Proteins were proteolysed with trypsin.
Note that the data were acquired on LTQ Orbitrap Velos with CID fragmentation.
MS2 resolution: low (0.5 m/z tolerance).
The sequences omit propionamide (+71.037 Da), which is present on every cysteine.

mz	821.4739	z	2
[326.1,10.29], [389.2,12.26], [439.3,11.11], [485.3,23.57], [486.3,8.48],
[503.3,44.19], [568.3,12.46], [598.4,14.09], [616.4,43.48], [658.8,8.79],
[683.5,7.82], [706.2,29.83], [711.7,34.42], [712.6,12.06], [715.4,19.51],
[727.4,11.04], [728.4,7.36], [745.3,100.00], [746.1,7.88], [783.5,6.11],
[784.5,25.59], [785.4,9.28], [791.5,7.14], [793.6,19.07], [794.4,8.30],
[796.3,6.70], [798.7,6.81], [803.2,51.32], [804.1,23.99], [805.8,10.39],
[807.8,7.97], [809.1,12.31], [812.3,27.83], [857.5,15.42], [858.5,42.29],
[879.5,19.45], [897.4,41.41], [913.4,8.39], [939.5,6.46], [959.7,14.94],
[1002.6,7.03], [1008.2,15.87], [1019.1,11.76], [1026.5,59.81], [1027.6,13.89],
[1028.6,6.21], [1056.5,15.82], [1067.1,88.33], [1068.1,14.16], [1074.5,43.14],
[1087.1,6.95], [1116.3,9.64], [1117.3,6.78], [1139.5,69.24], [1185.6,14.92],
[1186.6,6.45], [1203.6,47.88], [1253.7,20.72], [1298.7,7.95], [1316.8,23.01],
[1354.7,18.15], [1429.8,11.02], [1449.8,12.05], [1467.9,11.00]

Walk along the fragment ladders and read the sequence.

Precursor at m/z 821.4739 and 2+, hence neutral mass 1640.933 Da.

y fragments, read from the C-terminus, starting with one water and one proton (19.018):
y? 389.2: +370.2 = a gap, left open
y? 503.3: +114.1 = N
y? 616.4: +113.1 = L/I
y? 745.3: +128.9 = E
y? 858.5: +113.2 = L/I
y? 959.7: +101.2 = T
y? 1074.5: +114.8 = D
y? 1203.6: +129.1 = E
y? 1316.8: +113.2 = L/I
y? 1429.8: +113.0 = L/I
Final y -> MH+: 212.1 = maybe D + P, or L/I + V; order not shown

b fragments, read from the N-terminus, starting with one proton (1.007):
b? 326.1: +325.1 = a gap, left open
b? 439.3: +113.2 = L/I
b? 568.3: +129.0 = E
b? 683.5: +115.2 = D
b? 784.5: +101.0 = T
b? 897.4: +112.9 = L/I
b? 1026.5: +129.1 = E
b? 1139.5: +113.0 = L/I
b? 1253.7: +114.2 = N
b? 1354.7: +101.0 = T
b? 1467.9: +113.2 = L/I
Going from the last b ion to the whole peptide (MH+ minus water): 156.0 = R

What the steps support is <212.1>LLEDTLELNTLR; they leave the rest open. I and L are not distinguished.

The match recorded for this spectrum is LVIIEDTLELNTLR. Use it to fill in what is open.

212.1 = LV (calculated 212.152)
The whole peptide comes to 1640.935 Da, against 1640.933 measured.

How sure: very strong, 99%
Annotation: y6 (745.3) | b10 (1139.5) | b9 (1026.5) | y10 (1203.6) | y4 (503.3) | y5 (616.4) | y9 (1074.5) | y7 (858.5) | b8 (897.4) | parent-18^2 (812.3) | b7 (784.5) | y4-18 (485.3) | y11 (1316.8) | b11 (1253.7) | y12^2 (715.4) | b8-18 (879.5) | b12 (1354.7) | y9-18 (1056.5) | y8 (959.7) | y10-18 (1185.6) | y5-18 (598.4) | b9 iso1 (1027.6) | b5 (568.3) | y3 (389.2) | b13-18 (1449.8) | b4 (439.3) | y6-18 (727.4) | y12 (1429.8) | b13 (1467.9) | b3 (326.1) | b7 iso1 (785.4) | y11^2 (658.8) | y4-18 iso1 (486.3) | y11-18 (1298.7) | y6 iso1 (746.1) | b6 (683.5)